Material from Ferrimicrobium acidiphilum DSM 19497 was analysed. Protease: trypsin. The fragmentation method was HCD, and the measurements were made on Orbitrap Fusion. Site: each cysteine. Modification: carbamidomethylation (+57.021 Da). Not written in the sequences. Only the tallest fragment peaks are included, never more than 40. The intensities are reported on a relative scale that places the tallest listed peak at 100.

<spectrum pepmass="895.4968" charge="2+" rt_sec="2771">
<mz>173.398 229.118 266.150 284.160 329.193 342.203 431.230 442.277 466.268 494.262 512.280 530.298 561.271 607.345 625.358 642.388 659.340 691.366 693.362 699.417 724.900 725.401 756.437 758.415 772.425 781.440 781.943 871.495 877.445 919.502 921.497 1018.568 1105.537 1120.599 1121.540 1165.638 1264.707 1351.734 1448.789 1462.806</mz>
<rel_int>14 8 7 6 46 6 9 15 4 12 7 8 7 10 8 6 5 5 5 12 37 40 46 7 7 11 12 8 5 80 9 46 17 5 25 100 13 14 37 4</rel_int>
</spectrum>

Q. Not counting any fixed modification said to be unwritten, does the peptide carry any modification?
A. No modifications to list.

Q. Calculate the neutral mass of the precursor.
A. Mass (neutral) 1788.979 Da, computed as (m/z − 1.00728) × 2.

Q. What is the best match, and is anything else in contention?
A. LDLPSVFVYGGSILPGR (0.99)

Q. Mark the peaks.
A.
m/z 229.118: b2
m/z 266.150: internal PSV-H2O
m/z 284.160: internal PSV
m/z 329.193: y3
m/z 342.203: b3
m/z 431.230: internal PSVF
m/z 442.277: y4
m/z 530.298: internal PSVFV
m/z 607.345: b6-H2O
m/z 625.358: b6
m/z 642.388: y6
m/z 693.362: internal PSVFVY
m/z 699.417: y7
m/z 724.900: y14++
m/z 725.401: y14++ isotope
m/z 756.437: y8
m/z 772.425: b7
m/z 781.440: y15++
m/z 781.943: y15++ isotope
m/z 871.495: b8
m/z 919.502: y9
m/z 1018.568: y10
m/z 1165.638: y11
m/z 1264.707: y12
m/z 1351.734: y13
m/z 1448.789: y14

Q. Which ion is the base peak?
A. m/z 1165.638 is assigned as y11, that is, the last 11 residues (FVYGGSILPGR), charge 1+.

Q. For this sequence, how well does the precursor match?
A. Calculation gives m/z 895.4960, hence an error of +0.9 ppm.

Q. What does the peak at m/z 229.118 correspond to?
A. It is b2 at m/z 229.118: the first 2 residues (LD), charge 1+.

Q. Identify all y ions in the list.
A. y3, y4, y6, y7, y8, y9, y10, y11, y12, y13, y14 and y15.